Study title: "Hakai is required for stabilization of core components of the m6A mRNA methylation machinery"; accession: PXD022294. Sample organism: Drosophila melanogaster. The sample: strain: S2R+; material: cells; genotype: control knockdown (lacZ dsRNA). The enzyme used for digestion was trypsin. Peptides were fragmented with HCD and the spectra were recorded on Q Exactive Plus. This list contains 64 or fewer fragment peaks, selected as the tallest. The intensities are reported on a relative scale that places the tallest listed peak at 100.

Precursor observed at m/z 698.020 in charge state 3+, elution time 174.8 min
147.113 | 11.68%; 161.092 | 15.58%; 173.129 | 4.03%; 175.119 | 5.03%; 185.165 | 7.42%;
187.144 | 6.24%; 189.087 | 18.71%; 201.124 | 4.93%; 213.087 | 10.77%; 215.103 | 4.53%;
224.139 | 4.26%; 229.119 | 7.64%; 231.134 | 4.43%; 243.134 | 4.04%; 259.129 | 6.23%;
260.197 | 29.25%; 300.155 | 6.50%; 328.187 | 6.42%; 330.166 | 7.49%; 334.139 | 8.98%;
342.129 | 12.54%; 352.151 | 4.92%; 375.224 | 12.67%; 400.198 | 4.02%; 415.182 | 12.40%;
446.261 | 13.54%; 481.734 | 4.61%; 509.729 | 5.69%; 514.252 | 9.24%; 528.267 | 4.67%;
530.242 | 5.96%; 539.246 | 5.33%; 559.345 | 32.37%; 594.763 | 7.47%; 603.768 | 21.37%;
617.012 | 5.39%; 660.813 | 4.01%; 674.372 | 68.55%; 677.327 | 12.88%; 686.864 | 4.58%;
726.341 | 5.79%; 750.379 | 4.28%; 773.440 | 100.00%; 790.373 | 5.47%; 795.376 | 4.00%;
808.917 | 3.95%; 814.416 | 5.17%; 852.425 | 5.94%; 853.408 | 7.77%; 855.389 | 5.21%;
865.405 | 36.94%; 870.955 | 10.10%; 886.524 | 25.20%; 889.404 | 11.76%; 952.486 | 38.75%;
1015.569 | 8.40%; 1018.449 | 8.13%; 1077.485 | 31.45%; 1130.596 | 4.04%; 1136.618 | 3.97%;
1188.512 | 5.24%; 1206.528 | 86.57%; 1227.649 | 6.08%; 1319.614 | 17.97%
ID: STYIREDPDEIVDLADLK
P(correct): 99%
Chemical formula: C91H146N22O34 | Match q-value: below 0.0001 | Observed mass: 2091.038 Da | Residues the ladder does not order: S1-T2, R5-E6
Interpreted peaks: 773.44 -> y7; 1206.53 -> b10; 674.37 -> y6; 952.49 -> y16++; 865.41 -> b7; 559.35 -> y5; 1077.49 -> b9; 260.20 -> y2; 886.52 -> y8; 603.77 -> b10++; 189.09 -> b2; 1319.61 -> b11; 161.09 -> a2; 446.26 -> y4; 375.22 -> y3; 342.13 -> int EDP; 415.18 -> int DLAD; 147.11 -> y1; 213.09 -> int DP; 870.96 -> y15++; 334.14 -> b3-H2O; 1015.57 -> y9; 229.12 -> int DL; 594.76 -> b10-H2O++; 300.16 -> int DLA; 328.19 -> int IVD; 1227.65 -> y11; 530.24 -> b9-H2O++; 539.25 -> b9++; 1188.51 -> b10-H2O; 814.42 -> y14++; 201.12 -> int DL-CO; 352.15 -> b3; 481.73 -> b8++; 215.10 -> int VD; 750.38 -> b6; 243.13 -> int EI; 1130.60 -> y10